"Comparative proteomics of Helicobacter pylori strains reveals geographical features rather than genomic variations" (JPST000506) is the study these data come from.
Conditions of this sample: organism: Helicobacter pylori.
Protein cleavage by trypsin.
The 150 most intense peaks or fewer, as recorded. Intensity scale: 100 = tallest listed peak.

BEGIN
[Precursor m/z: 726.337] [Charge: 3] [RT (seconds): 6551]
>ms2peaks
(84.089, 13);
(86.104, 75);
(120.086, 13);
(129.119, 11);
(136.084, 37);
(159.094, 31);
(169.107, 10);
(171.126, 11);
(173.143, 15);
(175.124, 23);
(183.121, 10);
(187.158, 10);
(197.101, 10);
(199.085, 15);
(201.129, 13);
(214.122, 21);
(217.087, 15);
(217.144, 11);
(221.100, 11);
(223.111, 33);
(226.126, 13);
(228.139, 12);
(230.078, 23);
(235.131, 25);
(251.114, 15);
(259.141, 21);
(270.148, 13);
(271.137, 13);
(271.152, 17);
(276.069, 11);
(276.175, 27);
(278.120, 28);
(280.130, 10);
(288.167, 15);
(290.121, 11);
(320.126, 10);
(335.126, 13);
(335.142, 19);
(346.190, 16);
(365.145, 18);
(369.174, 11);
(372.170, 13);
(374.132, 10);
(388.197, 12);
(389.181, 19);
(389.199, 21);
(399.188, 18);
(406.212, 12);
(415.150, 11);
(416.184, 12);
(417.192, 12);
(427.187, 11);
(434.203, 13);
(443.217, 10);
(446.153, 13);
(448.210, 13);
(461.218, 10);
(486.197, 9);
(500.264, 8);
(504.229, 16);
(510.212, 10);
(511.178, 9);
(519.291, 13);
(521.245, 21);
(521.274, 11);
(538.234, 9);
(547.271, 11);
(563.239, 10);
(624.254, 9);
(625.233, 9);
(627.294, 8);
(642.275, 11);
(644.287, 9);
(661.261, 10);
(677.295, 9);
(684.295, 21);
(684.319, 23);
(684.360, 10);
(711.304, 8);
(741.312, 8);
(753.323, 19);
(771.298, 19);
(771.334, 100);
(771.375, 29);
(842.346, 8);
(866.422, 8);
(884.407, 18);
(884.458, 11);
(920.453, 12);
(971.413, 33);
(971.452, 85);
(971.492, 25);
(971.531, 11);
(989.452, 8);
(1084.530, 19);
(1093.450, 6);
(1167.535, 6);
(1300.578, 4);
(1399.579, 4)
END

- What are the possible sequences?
  VNGYINETDSISLSYNMTR
Probability correct: 85%
Next best: something unlisted [15%]

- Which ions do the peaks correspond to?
  175.124 y1 | 214.122 b2 | 259.141 y2-17 | 271.137 b3 | 276.175 y2 | 335.126 internal-NGY | 365.145 internal-SYN | 389.199 y3-18 | 416.184 b4-18 | 417.192 b4-17 | 434.203 b4 | 448.210 internal-NGYI | 504.229 y4-17 | 519.291 a5 | 521.245 y4 | 547.271 b5 | 644.287 b6-17 | 684.319 y5 | 753.323 y6-18 | 771.334 y6 | 866.422 y7-18 | 884.407 y7 | 971.452 y8 | 989.452 b9-17 | 1084.530 y9 | 1093.450 b10